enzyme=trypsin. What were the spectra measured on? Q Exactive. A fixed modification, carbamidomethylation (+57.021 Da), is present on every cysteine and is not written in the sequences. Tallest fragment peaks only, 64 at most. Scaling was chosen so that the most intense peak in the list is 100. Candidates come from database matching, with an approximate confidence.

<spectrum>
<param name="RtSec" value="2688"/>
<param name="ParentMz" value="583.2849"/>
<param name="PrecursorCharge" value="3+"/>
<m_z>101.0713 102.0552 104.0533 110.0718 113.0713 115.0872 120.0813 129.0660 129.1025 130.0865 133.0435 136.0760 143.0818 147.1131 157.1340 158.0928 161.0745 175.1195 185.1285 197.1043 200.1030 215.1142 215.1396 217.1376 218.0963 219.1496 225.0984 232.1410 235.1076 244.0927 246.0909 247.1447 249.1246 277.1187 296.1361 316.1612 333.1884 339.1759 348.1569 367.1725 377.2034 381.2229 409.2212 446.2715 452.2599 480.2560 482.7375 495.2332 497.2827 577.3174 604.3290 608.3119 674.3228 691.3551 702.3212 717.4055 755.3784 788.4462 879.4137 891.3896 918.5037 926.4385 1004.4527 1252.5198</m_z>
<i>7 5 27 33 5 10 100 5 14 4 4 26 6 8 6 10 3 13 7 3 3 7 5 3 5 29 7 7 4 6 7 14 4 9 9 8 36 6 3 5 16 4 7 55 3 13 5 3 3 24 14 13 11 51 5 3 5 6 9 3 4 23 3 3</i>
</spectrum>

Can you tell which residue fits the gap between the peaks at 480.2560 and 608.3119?
A residue mass of 128.0586, that of glutamine (Q), matches the observed gap of 128.0559.

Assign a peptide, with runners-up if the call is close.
{"IASHAQFNGMNMLTGR": 0.99}

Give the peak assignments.
101.0713,imm Q
104.0533,imm M
110.0718,imm H
120.0813,imm F
157.1340,a2+
158.0928,y1-NH3+
175.1195,y1+
185.1285,b2+
197.1043,int(SH-CO)
200.1030,int(AQ)
215.1142,y2-NH3+
215.1396,int(LT)
218.0963,int(MN-CO)
225.0984,int(SH)
232.1410,y2+
246.0909,int(MN)
296.1361,int(ASH)
316.1612,y3-NH3+
333.1884,y3+
367.1725,int(ASHA)
381.2229,a4+
409.2212,b4+
446.2715,y4+
452.2599,a5+
480.2560,b5+
577.3174,y5+
608.3119,b6+
674.3228,y6-NH3+
691.3551,y6+
755.3784,b7+
879.4137,y8+
926.4385,b9+

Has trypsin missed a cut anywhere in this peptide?
It has none.

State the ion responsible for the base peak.
The peak at m/z 120.0813 belongs to imm F, i.e. the immonium ion of phenylalanine.

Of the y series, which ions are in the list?
y1, y2, y3, y4, y5, y6 and y8.